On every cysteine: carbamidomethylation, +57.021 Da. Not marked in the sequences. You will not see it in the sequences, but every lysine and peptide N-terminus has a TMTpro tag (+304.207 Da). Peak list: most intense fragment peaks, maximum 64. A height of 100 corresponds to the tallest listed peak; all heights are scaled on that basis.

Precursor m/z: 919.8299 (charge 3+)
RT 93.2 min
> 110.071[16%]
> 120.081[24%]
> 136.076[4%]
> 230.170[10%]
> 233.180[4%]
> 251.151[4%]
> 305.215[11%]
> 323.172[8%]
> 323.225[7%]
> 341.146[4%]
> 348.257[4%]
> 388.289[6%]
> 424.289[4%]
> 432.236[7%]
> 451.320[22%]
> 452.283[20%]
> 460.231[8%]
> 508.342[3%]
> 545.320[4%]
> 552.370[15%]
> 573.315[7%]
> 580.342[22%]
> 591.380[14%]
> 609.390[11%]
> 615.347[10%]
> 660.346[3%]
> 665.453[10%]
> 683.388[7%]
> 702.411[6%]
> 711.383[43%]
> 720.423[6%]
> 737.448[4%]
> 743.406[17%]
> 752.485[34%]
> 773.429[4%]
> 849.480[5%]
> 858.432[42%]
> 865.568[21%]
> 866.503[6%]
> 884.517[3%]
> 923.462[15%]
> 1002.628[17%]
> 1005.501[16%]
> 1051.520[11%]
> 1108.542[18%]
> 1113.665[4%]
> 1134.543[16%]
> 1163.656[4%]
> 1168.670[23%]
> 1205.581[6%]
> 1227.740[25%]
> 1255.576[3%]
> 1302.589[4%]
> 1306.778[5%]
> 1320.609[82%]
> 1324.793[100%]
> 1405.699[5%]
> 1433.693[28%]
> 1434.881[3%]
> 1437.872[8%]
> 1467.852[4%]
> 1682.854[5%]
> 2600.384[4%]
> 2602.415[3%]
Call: FYQDFEADIPPQHLSLTK (99%)
Theoretical neutral mass: 2756.4671 Da; Bonds covered: 16 of 17; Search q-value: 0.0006; Precursor neutral mass: 2756.468 Da; Termini: one end was not made by the enzyme; Order taken from the database: P11-Q12
Annotation:
H immonium	110.071
F immonium	120.081
Y immonium	136.076
int HL	251.151
cleaved tag	305.215
int PPQ	323.172
a1	424.289
y1	451.320
b1	452.283
int PPQH	460.231
y2	552.370
int PPQHL	573.315
b2	615.347
int PPQHLS	660.346
y3	665.453
b3	743.406
y4	752.485
b4	858.432
y5	865.568
y6	1002.628
b5	1005.501
y7-NH3	1113.665
b6	1134.543
b7	1205.581
y8	1227.740
b8-H2O	1302.589
y9-H2O	1306.778
b8	1320.609
y9	1324.793
a9	1405.699
b9	1433.693
y10	1437.872

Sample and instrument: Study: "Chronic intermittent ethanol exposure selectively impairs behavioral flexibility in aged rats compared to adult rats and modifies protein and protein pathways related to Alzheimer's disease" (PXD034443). Species of origin: Rattus norvegicus. Experimental condition: material: hippocampus; time: young adult (8 weeks old at start); tmt mix: ethanol gavage and water gavage rats; fraction: 3. The proteins underwent trypsin digestion. Mass spectrometer: Q Exactive HF.